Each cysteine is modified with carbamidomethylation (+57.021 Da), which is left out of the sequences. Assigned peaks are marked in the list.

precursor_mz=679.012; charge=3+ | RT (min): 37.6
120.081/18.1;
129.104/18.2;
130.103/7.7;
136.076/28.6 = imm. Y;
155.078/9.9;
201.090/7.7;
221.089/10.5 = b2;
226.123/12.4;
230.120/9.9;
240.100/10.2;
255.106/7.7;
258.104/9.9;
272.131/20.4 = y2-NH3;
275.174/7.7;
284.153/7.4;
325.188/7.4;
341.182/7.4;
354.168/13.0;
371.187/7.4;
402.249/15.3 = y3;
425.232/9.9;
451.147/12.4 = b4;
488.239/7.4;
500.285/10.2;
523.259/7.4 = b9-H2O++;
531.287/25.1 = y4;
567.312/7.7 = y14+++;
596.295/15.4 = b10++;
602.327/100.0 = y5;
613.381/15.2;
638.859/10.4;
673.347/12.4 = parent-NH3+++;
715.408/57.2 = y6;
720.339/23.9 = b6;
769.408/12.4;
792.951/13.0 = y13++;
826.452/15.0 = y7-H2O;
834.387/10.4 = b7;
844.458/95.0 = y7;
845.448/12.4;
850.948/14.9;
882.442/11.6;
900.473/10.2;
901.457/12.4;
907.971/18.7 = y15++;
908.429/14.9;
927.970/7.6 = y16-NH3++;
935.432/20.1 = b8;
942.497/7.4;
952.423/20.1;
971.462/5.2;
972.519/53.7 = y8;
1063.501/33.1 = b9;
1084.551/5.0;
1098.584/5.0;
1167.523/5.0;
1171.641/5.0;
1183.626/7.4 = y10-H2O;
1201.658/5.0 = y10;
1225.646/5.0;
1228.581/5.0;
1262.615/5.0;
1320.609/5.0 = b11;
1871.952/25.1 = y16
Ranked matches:
- YGDDLRNTKQEIAELNR 0.99
Modifications: none
Formula: C85H139N27O31
Calculated mass: 2034.0130 Da
Bond coverage: 13 of 16
Observed mass: 2034.014 Da
Residues whose order the peaks leave open: L5-R6, L15-R17

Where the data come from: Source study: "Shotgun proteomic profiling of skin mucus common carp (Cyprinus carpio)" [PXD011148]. The analysed material came from Cyprinus carpio. Recorded for this sample: material: skin mucus; treatment: non-exposed control; group: non-exposed control. Peptides were produced with trypsin as the protease. For these measurements the instrument was TripleTOF 5600.